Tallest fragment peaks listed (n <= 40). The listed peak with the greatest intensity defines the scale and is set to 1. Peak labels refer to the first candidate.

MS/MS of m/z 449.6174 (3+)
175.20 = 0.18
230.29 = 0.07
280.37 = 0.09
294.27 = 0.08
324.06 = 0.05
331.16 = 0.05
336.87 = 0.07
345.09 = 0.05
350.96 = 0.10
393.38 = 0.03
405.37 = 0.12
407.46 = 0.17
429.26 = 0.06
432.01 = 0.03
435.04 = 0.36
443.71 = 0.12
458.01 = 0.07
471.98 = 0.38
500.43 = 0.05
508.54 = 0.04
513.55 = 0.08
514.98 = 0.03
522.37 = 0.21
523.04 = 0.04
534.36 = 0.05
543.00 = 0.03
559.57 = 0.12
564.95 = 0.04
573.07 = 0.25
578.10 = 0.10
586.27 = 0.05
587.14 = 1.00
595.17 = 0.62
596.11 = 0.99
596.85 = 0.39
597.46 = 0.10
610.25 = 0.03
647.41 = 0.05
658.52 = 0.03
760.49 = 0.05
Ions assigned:
y1	175.20
b1^2+	294.27
b2^2+	350.96
y3	405.37
b3^2+	407.46
prec-H2O^3+	443.71
b4^2+	471.98
b5^2+	522.37
y4	534.36
a1	559.57
b6-H2O^2+	578.10
b6^2+	587.14
y5	647.41
y6	760.49
Proposed peptides:
1) (tmt)-K(tmt)LLETER, almost certain
Modified residues: a TMT 6/10/11-plex tag on the N-terminus and a TMT 6/10/11-plex tag on K1
Formula: C54[13C]8H109N13[15N]2O17
Error: -2.3 ppm
Intensity explained: 43%
Cleavages seen: 6 of 6
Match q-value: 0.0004
Neutral mass: 1345.830 Da
Order taken from the database: none

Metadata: Sample source (organism): Homo sapiens. Digestion was done with trypsin. Spectra from Orbitrap Fusion Lumos, fragmentation method CID. Fragment tolerance: 0.5 m/z.